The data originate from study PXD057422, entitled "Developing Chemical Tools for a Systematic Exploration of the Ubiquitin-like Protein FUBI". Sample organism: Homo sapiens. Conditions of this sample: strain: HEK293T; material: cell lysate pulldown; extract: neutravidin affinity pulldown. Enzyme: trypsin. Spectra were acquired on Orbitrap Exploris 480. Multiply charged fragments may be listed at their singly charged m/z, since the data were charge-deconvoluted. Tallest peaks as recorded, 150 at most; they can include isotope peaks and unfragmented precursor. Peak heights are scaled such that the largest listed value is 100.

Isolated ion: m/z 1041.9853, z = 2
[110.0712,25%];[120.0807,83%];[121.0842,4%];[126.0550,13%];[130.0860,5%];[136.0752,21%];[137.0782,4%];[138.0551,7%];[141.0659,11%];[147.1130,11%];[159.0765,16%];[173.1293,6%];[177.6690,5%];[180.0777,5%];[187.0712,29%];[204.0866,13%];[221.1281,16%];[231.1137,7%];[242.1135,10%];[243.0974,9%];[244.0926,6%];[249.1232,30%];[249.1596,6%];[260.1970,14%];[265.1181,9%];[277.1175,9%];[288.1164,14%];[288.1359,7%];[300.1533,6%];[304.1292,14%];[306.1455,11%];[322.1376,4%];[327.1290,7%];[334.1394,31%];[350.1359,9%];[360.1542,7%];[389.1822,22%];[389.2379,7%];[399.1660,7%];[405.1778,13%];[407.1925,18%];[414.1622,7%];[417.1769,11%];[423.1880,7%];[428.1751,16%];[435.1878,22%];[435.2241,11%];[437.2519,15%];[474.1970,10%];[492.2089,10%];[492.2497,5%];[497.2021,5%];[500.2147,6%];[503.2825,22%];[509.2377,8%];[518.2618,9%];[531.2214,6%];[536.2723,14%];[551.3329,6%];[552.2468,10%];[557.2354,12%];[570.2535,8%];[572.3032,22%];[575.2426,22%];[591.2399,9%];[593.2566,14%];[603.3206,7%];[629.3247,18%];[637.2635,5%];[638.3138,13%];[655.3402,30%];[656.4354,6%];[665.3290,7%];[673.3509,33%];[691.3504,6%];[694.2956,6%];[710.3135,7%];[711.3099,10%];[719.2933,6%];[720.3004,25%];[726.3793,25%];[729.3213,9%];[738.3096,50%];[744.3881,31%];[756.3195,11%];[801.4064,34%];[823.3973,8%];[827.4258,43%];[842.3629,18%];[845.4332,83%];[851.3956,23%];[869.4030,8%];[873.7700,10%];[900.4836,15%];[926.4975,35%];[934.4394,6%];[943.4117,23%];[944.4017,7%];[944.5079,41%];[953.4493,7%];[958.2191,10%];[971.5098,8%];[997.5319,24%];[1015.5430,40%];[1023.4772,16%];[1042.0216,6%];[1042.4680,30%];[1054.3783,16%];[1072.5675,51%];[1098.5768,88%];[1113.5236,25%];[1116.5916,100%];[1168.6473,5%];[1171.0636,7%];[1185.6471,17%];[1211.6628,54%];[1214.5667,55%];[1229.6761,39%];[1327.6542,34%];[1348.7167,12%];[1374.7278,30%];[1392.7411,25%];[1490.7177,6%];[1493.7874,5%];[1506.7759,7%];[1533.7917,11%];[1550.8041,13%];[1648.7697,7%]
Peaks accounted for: 147.11: y1 +K; 260.20: y2 +I; 389.24: y3 +E; 503.28: y4 +N; 842.36: y7 +ATS[+79.9663]; 943.41: y8 +T; 1113.52: y10 +AV; 1214.57: y11 +T; 1327.65: y12 +I; 1490.72: y13 +Y; 1648.77: y15 +GT; 187.07: b2 +GE; 334.14: b3 +F; 435.19: b4 +T; 492.21: b5 +G; 593.26: b6 +T; 756.32: b7 +Y; 869.40: b8 +I; 130.09: y1-NH3; 572.30: y5-H3PO4; 673.35: y6-H3PO4; 744.39: y7-H3PO4; 845.43: y8-H3PO4; 944.51: y9-H3PO4; 1015.54: y10-H3PO4; 1116.59: y11-H3PO4; 1229.68: y12-H3PO4; 1392.74: y13-H3PO4; 1493.79: y14-H3PO4; 1550.80: y15-H3PO4; 417.18: b4-H2O; 474.20: b5-H2O; 575.24: b6-H2O; 738.31: b7-H2O; 851.40: b8-H2O; 1023.48: b10-H2O; 159.08: a2; 306.15: a3; 407.19: a4; 221.13: FT-CO internal; 231.11: FT-H2O internal; 244.09: NE internal; 249.12: FT internal; 265.12: TY internal; 277.12: EF internal; 304.13: GTY-H2O internal; 322.14: GTY internal; 423.19: TGTY internal; 435.22: GTYI internal; 120.08: imm(F); 136.08: imm(Y); 121.08: imm(F)+i; 137.08: imm(Y)+i
Candidate: GEFTGTYITAVTATS[+79.9663]NEIK
Confidence: 0.95
Next best: none close
Modified residues: phosphorylation on S15
Elemental formula: C88H140N21O35P
Calculated monoisotopic mass: 2081.9558 Da
Cleavages seen: 14 of 18
From protein: Avidin (AVD, P02701)
Protein's organism: Gallus gallus
Neutral mass: 2081.956 Da
Order not shown by the fragments: G1-E2, A10-V11, A13-S15